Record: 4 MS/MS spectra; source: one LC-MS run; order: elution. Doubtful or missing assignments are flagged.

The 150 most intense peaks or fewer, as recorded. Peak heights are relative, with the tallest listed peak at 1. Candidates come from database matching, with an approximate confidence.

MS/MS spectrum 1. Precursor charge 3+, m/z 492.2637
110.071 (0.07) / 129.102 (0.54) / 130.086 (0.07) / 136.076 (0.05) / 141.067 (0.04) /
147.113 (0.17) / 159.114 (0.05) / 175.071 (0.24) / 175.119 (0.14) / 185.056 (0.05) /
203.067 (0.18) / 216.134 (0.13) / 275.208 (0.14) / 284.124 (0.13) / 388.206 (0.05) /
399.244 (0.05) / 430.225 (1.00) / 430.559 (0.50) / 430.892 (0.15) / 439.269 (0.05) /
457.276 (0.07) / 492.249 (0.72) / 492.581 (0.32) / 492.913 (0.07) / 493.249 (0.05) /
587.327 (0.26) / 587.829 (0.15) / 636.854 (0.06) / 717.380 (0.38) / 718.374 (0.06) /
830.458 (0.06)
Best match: DSVGASKLPTEDKK (confidence 90%)
Elemental formula: C62H107N17O24
Intensity explained: 43%
Organism: Caenorhabditis elegans
Measured neutral mass: 1473.769 Da
Explained peaks: 129.102 y1-H2O, 717.380 y6, 587.327 y11(2+), 175.071 a2, 203.067 b2, 147.113 y1, 587.829 y11(2+) isotope, 275.208 y2, 284.124 b3-H2O, 216.134 internal-SK, 130.086 y1-NH3, 830.458 y7, 636.854 y12(2+), 185.056 b2-H2O

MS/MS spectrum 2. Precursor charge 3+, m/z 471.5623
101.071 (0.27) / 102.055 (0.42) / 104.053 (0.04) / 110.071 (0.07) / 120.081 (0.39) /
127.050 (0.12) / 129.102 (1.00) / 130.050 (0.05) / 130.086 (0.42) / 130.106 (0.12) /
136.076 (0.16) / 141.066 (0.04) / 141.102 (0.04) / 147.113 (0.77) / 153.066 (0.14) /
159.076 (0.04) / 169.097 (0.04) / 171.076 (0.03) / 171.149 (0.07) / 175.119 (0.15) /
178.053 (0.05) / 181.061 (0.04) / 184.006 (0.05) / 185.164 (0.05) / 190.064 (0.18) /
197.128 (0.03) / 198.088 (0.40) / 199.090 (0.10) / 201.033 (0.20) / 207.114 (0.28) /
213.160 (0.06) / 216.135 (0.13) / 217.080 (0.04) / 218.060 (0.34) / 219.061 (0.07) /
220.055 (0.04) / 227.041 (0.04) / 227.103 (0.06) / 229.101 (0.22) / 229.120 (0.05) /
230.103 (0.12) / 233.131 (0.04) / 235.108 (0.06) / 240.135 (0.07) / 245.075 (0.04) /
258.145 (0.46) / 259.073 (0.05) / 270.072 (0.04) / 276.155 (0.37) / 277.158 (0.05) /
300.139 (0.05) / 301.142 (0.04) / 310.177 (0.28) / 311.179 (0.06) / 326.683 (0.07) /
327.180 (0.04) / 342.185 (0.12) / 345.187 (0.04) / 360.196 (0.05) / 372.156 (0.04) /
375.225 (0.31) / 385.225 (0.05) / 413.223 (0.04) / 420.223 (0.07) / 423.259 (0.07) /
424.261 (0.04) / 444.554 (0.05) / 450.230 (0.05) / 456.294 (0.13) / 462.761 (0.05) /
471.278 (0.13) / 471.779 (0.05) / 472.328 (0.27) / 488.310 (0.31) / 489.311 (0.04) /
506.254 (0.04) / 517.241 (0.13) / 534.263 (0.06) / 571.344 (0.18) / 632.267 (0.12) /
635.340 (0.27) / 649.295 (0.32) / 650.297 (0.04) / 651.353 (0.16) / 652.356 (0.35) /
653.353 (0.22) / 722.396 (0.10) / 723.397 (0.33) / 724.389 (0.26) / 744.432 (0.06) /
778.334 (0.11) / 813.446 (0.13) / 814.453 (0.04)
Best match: KSFGNDEM(ox)LVEK (confidence 99%)
Elemental formula: C60H97N15O22S
Intensity explained: 46%
Organism: Caenorhabditis elegans
Measured neutral mass: 1411.665 Da
Explained peaks: 129.102 y1-H2O, 147.113 y1, 258.145 y2-H2O, 102.055 imm E, 130.086 y1-NH3, 120.081 imm F, 276.155 y2, 649.295 b6, 375.225 y3, 488.310 y4, 635.340 y5, 571.344 y5-CH4SO, 517.241 b5-NH3, 216.135 b2, 130.106 y1-H2O isotope, 632.267 b6-NH3, 778.334 b7, 420.223 b4, 534.263 b5, 360.196 internal-M(ox)LV, 277.158 y2 isotope, 450.230 p-CH4SO(3+), 650.297 b6 isotope, 489.311 y4 isotope, 104.053 imm M, 345.187 b3-H2O

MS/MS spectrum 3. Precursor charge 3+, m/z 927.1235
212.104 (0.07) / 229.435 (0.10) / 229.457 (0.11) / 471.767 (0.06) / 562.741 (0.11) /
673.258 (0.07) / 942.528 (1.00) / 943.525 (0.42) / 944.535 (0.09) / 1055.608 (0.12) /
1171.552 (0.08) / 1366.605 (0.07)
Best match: QYHDEPPQEIEEQTIPEEVTVLR (confidence 60%)
Measured neutral mass: 2778.349 Da
Explained peaks: 942.528 y8, 943.525 y8 isotope, 1055.608 y9, 562.741 b9(2+), 944.535 y8 2nd isotope, 1366.605 b11, 673.258 b5, 471.767 y8(2+)

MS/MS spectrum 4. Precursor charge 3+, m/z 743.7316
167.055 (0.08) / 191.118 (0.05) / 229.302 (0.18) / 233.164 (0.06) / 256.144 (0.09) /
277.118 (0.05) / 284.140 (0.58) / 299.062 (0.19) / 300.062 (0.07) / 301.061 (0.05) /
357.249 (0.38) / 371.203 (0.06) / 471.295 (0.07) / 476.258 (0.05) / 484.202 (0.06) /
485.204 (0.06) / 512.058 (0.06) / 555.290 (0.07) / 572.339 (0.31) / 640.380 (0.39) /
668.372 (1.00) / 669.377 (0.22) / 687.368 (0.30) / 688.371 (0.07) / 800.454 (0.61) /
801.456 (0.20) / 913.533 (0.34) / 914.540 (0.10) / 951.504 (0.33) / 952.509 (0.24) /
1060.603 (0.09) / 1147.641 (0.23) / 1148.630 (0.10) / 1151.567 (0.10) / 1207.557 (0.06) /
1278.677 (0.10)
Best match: VRDPSIPWMSFLLDTNPLK (confidence 99%)
Elemental formula: C103H161N25O28S
Intensity explained: 85%
Organism: Caenorhabditis elegans
Measured neutral mass: 2228.173 Da
Explained peaks: 668.372 b6, 800.454 y7, 284.140 internal-PW, 640.380 a6, 357.249 y3, 913.533 y8, 951.504 b8, 572.339 y5, 687.368 y6, 952.509 b8 isotope, 1147.641 y10, 669.377 b6 isotope, 801.456 y7 isotope, 1278.677 y11, 914.540 y8 isotope, 1151.567 b10-H2O, 256.144 internal-PW-CO, 1060.603 y9, 555.290 b5, 471.295 y4, 688.371 y6 isotope, 371.203 b3, 476.258 b8(2+)

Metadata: This one is from Caenorhabditis elegans. The sample was digested using trypsin. Mass spectrometer: Q Exactive HF. Fragmentation method: HCD.